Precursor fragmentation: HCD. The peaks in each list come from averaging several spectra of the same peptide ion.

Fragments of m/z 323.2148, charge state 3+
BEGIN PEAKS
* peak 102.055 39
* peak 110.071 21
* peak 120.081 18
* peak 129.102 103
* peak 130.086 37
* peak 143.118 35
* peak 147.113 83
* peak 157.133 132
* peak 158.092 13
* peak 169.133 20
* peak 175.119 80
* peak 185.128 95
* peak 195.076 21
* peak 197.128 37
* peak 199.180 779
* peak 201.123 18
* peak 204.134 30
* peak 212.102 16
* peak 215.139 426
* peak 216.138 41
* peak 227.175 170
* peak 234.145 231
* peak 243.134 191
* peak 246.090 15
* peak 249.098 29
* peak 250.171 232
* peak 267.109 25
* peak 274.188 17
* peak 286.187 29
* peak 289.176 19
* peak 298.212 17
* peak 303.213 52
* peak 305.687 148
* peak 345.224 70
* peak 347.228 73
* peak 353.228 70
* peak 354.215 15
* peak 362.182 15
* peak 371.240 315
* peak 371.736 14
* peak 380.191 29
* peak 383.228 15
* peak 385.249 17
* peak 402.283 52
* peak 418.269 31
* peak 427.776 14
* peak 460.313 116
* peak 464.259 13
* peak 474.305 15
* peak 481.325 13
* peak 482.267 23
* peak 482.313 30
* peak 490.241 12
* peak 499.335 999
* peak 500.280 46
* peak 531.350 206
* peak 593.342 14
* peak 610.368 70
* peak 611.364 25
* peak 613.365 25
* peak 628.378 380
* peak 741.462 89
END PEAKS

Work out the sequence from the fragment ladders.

Precursor neutral mass is 966.623 Da (m/z 323.2148, charge state 3+).

Starting from water plus a proton (19.018), the y series reads from the C-terminus:
y1 147.113: +128.095 = K
y2 303.213: +156.100 = R
y3 402.283: +99.070 = V
y4 499.335: +97.052 = P
y5 628.378: +129.043 = E
y6 741.462: +113.084 = L/I
Going from the last y ion to the whole peptide (MH+): 226.17 = a mass that would fit L/I + L/I

Combined: {226.17}LEPVRK. These steps give only the mass of each gap. I and L are not distinguished.

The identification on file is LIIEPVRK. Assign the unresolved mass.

LI accounts for the 226.17 gap (calc. 226.168).
Total: 966.623 Da calculated, 966.623 Da from the precursor.

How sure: very high
Matched peaks:
mz,ion
147.113,y1
303.213,y2
402.283,y3
499.335,y4
250.171,y4++
628.378,y5
741.462,y6
427.776,y7++
227.175,b2
129.102,y1-H2O
130.086,y1-NH3
286.187,y2-NH3
481.325,y4-H2O
482.313,y4-NH3
610.368,y5-H2O
305.687,y5-H2O++
199.180,a2
169.133,internal PV-CO
197.128,internal PV
215.139,internal IE-CO
243.134,internal IE
353.228,internal PVR
482.267,internal EPVR
102.055,imm E
216.138,internal IE-CO isotope
611.364,y5-H2O isotope